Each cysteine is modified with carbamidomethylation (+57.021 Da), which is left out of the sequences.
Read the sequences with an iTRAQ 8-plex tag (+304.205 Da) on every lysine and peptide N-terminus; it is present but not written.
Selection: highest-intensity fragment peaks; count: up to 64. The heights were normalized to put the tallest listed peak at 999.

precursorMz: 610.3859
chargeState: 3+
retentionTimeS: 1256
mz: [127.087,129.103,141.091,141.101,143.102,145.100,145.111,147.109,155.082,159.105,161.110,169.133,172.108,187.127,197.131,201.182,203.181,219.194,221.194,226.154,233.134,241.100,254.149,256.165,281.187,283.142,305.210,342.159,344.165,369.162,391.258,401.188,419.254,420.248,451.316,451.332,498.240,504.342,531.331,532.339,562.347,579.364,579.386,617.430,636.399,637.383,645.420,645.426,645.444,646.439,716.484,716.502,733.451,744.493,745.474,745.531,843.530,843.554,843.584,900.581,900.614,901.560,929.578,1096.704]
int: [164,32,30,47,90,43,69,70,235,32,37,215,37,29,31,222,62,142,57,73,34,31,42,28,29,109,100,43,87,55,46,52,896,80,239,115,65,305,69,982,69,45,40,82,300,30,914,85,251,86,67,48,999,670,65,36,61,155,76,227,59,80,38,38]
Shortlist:
1. NILVVGPVPGQK - 99%
Modifications: only the fixed ones
Molecular formula: C70[13C]14H145N21[15N]2O21
Error: -2.0 ppm
Matched intensity: 61%
Bonds covered: 10 of 11
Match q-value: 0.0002
Labelled peaks: 733.451 y4+, 532.339 b2+, 419.254 b1+, 744.493 b4+, 504.342 a2+, 636.399 y3+, 451.316 y1+, 155.082 int GP, 900.581 b6+, 127.087 int GP-CO, 843.554 b5+, 283.142 int PGQ, 305.210 cleaved tag, 645.426 b3+, 617.430 a3+, 562.347 y2-NH3+, 716.502 a4+, 391.258 a1+, 254.149 int VGP, 579.386 y2+, 1096.704 b8+, 929.578 y6+, 256.165 int VVG

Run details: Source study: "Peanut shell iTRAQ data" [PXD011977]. The sample was obtained from Arachis hypogaea. Sample conditions: run type: fraction series; material: shell; extract: high-pH reversed-phase peptide fraction; itraq channels: mixed treatment conditions. The enzyme used for digestion was trypsin. Measurements were performed with TripleTOF 5600 as the instrument.